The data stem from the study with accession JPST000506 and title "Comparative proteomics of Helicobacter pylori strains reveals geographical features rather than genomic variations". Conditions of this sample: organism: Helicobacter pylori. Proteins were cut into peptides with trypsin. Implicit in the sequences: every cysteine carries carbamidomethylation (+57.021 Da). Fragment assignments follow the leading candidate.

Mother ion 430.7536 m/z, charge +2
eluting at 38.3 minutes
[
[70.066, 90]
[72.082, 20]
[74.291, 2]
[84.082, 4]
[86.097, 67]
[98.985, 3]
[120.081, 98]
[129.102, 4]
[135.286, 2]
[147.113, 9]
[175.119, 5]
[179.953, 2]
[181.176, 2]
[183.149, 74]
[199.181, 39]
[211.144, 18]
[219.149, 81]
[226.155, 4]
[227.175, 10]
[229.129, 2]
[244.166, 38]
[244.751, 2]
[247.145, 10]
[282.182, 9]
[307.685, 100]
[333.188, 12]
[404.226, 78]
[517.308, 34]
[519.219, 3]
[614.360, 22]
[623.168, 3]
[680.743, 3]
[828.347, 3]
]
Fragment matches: y1+ at 175.119, y3+ at 333.188, y4+ at 404.226, y5+ at 517.308, y6+ at 614.360, y6++ at 307.685, b2+ at 247.145, y2-NH3+ at 229.129, a2+ at 219.149, internal-PL-CO at 183.149, internal-PL at 211.144, internal-PLA at 282.182, imm P at 70.066, imm V at 72.082, imm L/I at 86.097, imm F at 120.081
Candidates, best first:
  FVPLASAR | 99%
Modifications: none; Intensity explained: 84%; Backbone bonds with an ion: 5 of 7; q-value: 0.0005; Protein: Aspartate-semialdehyde dehydrogenase (asd, Q9ZK28); Protein's organism: Helicobacter pylori; Measured neutral mass: 859.493 Da